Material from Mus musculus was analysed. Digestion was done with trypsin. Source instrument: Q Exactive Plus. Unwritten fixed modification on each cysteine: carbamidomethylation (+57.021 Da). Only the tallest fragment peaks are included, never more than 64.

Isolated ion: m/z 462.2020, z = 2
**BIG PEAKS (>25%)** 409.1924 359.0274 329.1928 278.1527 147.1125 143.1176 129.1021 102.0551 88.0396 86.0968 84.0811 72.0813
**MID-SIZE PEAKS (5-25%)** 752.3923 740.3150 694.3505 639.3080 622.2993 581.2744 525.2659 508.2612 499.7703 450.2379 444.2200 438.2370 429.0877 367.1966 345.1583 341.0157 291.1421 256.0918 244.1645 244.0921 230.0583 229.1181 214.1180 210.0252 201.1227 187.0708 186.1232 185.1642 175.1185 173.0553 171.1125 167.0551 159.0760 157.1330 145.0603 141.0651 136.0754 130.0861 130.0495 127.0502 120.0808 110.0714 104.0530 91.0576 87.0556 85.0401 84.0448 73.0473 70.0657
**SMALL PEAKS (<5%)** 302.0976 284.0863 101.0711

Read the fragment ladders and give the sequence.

Precursor record: m/z 462.2020 | charge 2+ | neutral mass 922.389 Da.

y fragments, read from the C-terminus, starting with one water and one proton (19.018):
y1 147.1125: +128.0947 = K
y2 278.1527: +131.0402 = M
y3 409.1924: +131.0397 = M
y4 508.2612: +99.0688 = V
y5 622.2993: +114.0381 = N
From the last y ion up to MH+: 301.10 = a gap (could be D + W, in either order)

b ladder, read from the N-terminal end, beginning with a proton (1.007):
b2 173.0553: +172.0480 = a gap (could be D + G, in either order)
b3 302.0976: +129.0423 = E

So far the sequence reads <gap 172.0480>ENVMMK, with masses in place of the unread parts.

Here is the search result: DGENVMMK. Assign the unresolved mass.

Gap 172.0480 -> DG (172.048)
The peptide's calculated mass is 922.389 Da.

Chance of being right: 0.99
Interpreted peaks:
ion	m/z
immonium V	72.0813
y(1)	147.1125
a(1)	88.0396
y(1)-H2O	129.1021
y(2)	278.1527
immonium E	102.0551
immonium K-NH3	84.0811
y(3)	409.1924
y(1)-NH3	130.0861
b(2)	173.0553
a(2)	145.0603
y(5)	622.2993
immonium E-H2O	84.0448
immonium M	104.0530
immonium N	87.0556
y(4)	508.2612
int. NVM	345.1583
b(3)	302.0976
b(3)-H2O	284.0863